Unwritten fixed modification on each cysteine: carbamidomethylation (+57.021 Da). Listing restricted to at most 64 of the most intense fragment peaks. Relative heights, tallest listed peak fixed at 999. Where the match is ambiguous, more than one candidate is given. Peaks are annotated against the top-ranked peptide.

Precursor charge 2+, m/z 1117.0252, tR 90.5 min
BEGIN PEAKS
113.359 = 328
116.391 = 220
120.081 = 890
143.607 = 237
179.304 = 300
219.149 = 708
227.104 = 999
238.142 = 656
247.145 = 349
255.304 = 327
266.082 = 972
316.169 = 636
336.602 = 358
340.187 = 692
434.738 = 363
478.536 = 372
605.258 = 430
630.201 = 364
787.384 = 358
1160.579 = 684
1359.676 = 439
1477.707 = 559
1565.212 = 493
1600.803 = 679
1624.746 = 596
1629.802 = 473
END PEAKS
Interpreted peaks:
120.081	imm(F)
219.149	a2+
247.145	b2+
266.082	y2+
316.169	b3-H2O+
340.187	PEI internal
605.258	y5+
1160.579	b10+
1624.746	y13+
Match: VFSAGFFTFRPENQPEICS
Match probability: 90%
Molecular formula: C102H145N25O30S; Calculated monoisotopic mass: 2232.0310 Da; Matched intensity: 44%; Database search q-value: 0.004; Precursor neutral mass: 2232.036 Da; Termini: one end was not made by the enzyme; Residues whose order the peaks leave open: V1-F2, S3-F6, F7-R10, P11-Q14, P15-I17, C18-S19

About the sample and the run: Taxon: Arabidopsis thaliana. Enzymatic digestion was performed using trypsin. Spectra were recorded on Orbitrap Fusion Lumos using HCD fragmentation.